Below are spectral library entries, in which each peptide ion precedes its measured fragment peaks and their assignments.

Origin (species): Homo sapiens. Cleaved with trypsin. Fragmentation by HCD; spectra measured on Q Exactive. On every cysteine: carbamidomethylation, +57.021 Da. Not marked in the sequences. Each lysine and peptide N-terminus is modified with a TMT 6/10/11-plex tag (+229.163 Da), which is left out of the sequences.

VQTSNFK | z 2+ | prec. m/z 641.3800
230.17  100% (intact tag) / 1124.63  39% / 1127.63  33%
329.24  32% (b1) / 1126.63  28% / 301.24  28% (a1)
457.30  26% (b2) / 1123.62  22% / 376.27  22% (y1)
953.52  16% (y6) / 759.42  15% (b5) / 825.46  15% (y5)
724.42  15% (y4) / 523.34  14% (y2) / 558.34  12% (b3)
1052.59  11% / 906.48  9% (b6) / 637.39  9% (y3)
632.87  9% (parent-NH3²⁺) / 188.16  8% / 248.18  8%
936.50  7% (y6-NH3) / 1106.60  7% / 731.42  6% (a5)
429.30  6% (a2) / 645.37  6% (b4) / 1109.61  6%
924.49  5% / 935.51  5% (y6-H2O) / 229.17  5%
530.35  5% (a3) / 173.15  5% / 176.16  3%
632.37  3% (parent-H2O²⁺) / 619.36  2% / 186.15  2%
879.49  2% (a6 isotope) / 626.37  2% / 878.49  2% (a6)
175.12  2%
Conf.: 99%

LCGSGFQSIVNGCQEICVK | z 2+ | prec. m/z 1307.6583
230.17  100% (intact tag) / 376.28  68% (y1) / 635.37  54% (y3)
1066.52  45% (b8) / 979.49  34% (b7) / 343.25  30% (b1)
1179.60  25% (b9) / 704.36  23% (b5) / 475.34  21% (y2)
1336.65  20% (y9) / 503.28  19% (b2) / 315.26  19% (a1)
851.43  19% (b6) / 1278.67  18% (b10) / 748.46  18% (y4)
823.43  17% (a6) / 1222.61  17% (y8) / 1299.66  16%
647.34  15% (b4) / 1392.71  15% (b11) / 1435.72  14% (y10)
1299.18  14% / 877.50  14% (y5) / 1151.61  13% (a9)
619.34  13% (a4) / 2458.22  13% / 560.30  12% (b3)
2457.26  12% / 1048.51  11% (b8-H2O) / 1161.59  10% (b9-H2O)
188.16  9% / 951.49  8% (a7) / 475.29  8% (a2)
489.36  8% / 1038.52  8% (a8) / 868.45  8%
1635.83  7% (y12) / 176.16  7% / 2440.21  6%
1319.63  6% (y9-NH3)
Conf.: 99%

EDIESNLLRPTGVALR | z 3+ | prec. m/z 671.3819
713.43  100% (y7) / 175.12  90% (y1) / 474.24  64% (b2)
917.44  47% (b6) / 230.17  39% (intact tag) / 928.51  38%
716.37  37% (b4) / 827.46  35% (b13²⁺) / 770.46  32% (y14²⁺ isotope)
862.97  30% (b14²⁺) / 587.32  30% (b3) / 928.01  28%
769.96  27% (y14²⁺) / 648.89  25% (y12²⁺) / 813.46  22%
852.51  22% (y8-NH3) / 777.92  21% (b12²⁺) / 965.59  20% (y9-NH3)
803.40  20% (b5) / 158.09  19% (y1-NH3) / 359.21  18% (b1)
1030.53  18% (b7) / 848.98  17% / 331.22  14% (a1)
650.36  14% (b9²⁺) / 549.32  12% / 271.18  12% (y2-NH3)
919.51  11% (b15²⁺) / 515.33  11% (y5) / 477.32  11%
616.38  10% (y6) / 248.18  10% / 785.39  10% (b5-H2O)
906.02  9% / 136.08  9% / 376.28  8%
201.12  8% / 696.41  8% (y7-NH3) / 202.08  8% (SN internal)
665.38  8% (parent-H2O³⁺)
Conf.: 99%

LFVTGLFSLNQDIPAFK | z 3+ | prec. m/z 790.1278
691.43  100% (y4) / 747.46  45% (b5) / 860.54  41% (b6)
523.34  29% (y2) / 376.28  21% (y1) / 230.17  20% (intact tag)
589.39  20% (b3) / 490.32  19% (b2) / 594.38  19% (y3)
120.08  18% (immonium F) / 690.44  17% (b4) / 1007.61  16% (b7)
1076.64  14% (b8-H2O) / 343.25  13% (b1) / 1094.64  12% (b8)
832.55  11% (a6) / 358.14  11% (NQD internal) / 243.11  8% (NQ internal)
804.52  7% (y5) / 226.08  6% / 341.11  6%
365.23  6% / 169.10  6% (PA internal) / 346.22  6% (y4²⁺)
141.10  6% (PA-CO internal) / 173.13  5% (VT-CO internal) / 323.10  5%
729.45  5% (b5-H2O) / 919.55  5% (y6) / 244.09  5% (QD internal)
336.72  4% / 324.08  4% / 561.40  4% (a3)
1189.72  4% (b9-H2O) / 979.62  4% (a7) / 315.26  4% (a1)
201.12  3% (VT internal) / 217.10  3% / 330.18  3%
437.17  2%
Conf.: 99%

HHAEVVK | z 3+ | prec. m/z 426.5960
367.23  100% (b1) / 230.17  66% (intact tag) / 252.65  63% (b2²⁺)
376.28  53% (y1) / 475.34  48% (y2) / 352.69  38% (b4²⁺)
288.17  31% (b3²⁺) / 238.65  26% / 574.41  24% (y3)
504.29  22% (b2) / 339.23  18% (a1) / 703.45  18% (y4)
248.18  17% / 274.17  11% / 338.69  8%
175.12  8% / 446.24  8% / 201.09  8% (AE internal)
704.36  8% (b4) / 209.10  6% (HA internal) / 575.32  6% (b3)
362.72  5% / 366.23  5% / 176.16  5%
173.15  5% / 476.29  5% (a2) / 230.65  5%
774.49  4% (y5) / 247.20  4% / 173.09  4% (AE-CO internal)
685.44  4% (y4-H2O) / 388.22  3% / 201.12  2%
402.22  2% (b5²⁺) / 170.12  2% / 447.31  2%
331.25  2% / 175.16  2% / 460.30  2%
188.16  2%
Conf.: 99%

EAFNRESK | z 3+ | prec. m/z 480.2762
248.18  100% / 230.17  96% (intact tag) / 400.28  55%
641.34  50% / 642.85  50% / 430.25  48% (b2)
463.31  45% (y2) / 625.39  43% / 541.27  42%
359.21  35% (b1) / 376.28  34% (y1) / 592.35  29% (y3)
577.32  28% (b3) / 120.08  25% (immonium F) / 640.84  23%
676.38  22% / 1130.57  21% / 597.39  18%
1124.55  14% / 514.36  14% / 540.81  14% (y7²⁺)
574.34  14% (y3-H2O) / 633.84  13% / 343.25  13%
708.39  13% / 691.36  12% (b4) / 175.12  11%
331.22  11% (a1) / 605.34  11% / 1126.56  11%
632.83  10% / 402.26  9% (a2) / 315.26  9%
474.60  8% / 549.32  8% (a3) / 424.23  8% (b5²⁺)
731.43  7% (y4-NH3) / 410.24  6% / 830.44  6% (b5-NH3)
447.78  6%
Conf.: 90%